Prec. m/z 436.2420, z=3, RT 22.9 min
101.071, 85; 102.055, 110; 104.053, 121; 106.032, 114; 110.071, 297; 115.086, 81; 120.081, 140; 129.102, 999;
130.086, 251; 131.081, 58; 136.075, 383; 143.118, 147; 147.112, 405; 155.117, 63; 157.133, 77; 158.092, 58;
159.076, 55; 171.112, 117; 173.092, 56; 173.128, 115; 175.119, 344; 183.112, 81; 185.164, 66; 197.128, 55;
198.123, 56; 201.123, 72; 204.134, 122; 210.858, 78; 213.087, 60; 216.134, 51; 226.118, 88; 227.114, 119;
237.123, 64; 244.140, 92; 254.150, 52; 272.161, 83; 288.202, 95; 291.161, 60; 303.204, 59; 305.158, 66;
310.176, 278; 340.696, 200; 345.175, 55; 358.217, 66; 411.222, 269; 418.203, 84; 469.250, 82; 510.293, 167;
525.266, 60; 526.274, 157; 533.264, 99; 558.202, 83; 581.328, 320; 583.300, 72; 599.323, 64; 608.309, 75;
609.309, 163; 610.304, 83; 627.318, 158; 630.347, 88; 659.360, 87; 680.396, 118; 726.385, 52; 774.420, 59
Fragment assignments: 147.112 y1 +K | 310.176 y2 +Y | 411.222 y3 +T | 510.293 y4 +V | 581.328 y5 +A | 680.396 y6 +V | 244.140 b2 +SR | 469.250 b4 +PQ | 526.274 b5 +G | 627.318 b6 +T | 726.385 b7 +V | 129.102 y1-H2O | 130.086 y1-NH3 | 227.114 b2-NH3 | 609.309 b6-H2O | 305.158 b6-H2O++ | 599.323 a6 | 254.150 int(TVA-H2O) | 272.161 int(TVA) | 101.071 imm Q | 136.075 imm Y
Candidates:
  SRPQGTVAVTYK (firm, 99%)
Elemental formula: C57H95N17O18
Share of listed intensity explained: 52%
Cleavages seen: 9 of 11
Order not fixed by the main ion series: S1-R2, P3-Q4

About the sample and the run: The protease here was trypsin. Acquired on Q Exactive HF.